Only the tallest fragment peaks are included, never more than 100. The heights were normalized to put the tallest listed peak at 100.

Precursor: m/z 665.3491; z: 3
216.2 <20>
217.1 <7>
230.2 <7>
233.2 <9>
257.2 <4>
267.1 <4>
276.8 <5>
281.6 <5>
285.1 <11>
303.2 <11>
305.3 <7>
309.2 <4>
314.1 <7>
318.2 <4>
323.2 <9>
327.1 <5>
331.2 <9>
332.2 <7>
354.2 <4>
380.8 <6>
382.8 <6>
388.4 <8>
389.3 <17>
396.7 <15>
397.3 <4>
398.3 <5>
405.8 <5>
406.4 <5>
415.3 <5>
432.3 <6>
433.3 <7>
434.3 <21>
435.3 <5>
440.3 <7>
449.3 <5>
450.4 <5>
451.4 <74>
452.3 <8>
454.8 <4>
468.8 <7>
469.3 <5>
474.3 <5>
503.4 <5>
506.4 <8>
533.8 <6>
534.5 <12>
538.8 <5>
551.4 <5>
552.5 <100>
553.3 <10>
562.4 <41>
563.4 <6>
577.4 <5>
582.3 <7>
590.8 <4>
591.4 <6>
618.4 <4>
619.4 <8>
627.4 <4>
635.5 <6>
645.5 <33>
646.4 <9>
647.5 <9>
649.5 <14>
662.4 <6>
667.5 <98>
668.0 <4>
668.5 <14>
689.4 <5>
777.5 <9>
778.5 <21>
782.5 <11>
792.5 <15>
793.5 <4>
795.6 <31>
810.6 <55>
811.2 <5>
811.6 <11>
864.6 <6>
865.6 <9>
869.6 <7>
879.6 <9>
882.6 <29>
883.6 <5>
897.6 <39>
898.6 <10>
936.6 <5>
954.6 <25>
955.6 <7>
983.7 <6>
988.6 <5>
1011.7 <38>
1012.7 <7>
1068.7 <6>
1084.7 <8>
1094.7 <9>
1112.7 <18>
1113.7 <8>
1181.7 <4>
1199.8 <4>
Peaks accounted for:
ion	m/z
y1+	451.4
y2+	552.5
y3+	667.5
y4+	795.6
y5+	882.6
y6+	983.7
b1+	434.3
b2+	562.4
b4+	810.6
b5+	897.6
b6+	954.6
b7+	1011.7
b7++	506.4
b8+	1112.7
b9+	1199.8
y3-H2O+	649.5
y4-H2O+	777.5
y4-NH3+	778.5
y5-H2O+	864.6
y5-NH3+	865.6
b3-H2O+	645.5
b4-H2O+	792.5
b5-H2O+	879.6
b6-H2O+	936.6
b8-H2O+	1094.7
b9-H2O+	1181.7
a1+	406.4
a3+	635.5
a4+	782.5
a2+ or y2-H2O+	534.5
b1+ iso1	435.3
y1+ iso1	452.3
y2+ iso1	553.3
b2+ iso1	563.4
y5+ iso1	883.6
b5+ iso1	898.6
b6+ iso1	955.6
b7+ iso1	1012.7
b8+ iso1	1113.7
What it could be:
  [TMTpro]-EQTFSGGTSQDTK[TMTpro] - almost certain
Modifications: a TMTpro tag on the N-terminus and a TMTpro tag on K13 | Bonds covered: 11 of 12 | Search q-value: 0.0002 | Source protein: Thyroid hormone receptor-associated protein 3 (THRAP3, Q9Y2W1) | Residues: 203-215 | Observed mass: 1993.025 Da

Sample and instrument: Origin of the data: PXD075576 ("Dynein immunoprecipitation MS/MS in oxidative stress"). Sample organism: Homo sapiens. Enzymatic digestion was performed using trypsin. Measured on Orbitrap Eclipse (HCD). Expect fragment mass errors of up to 0.5 m/z.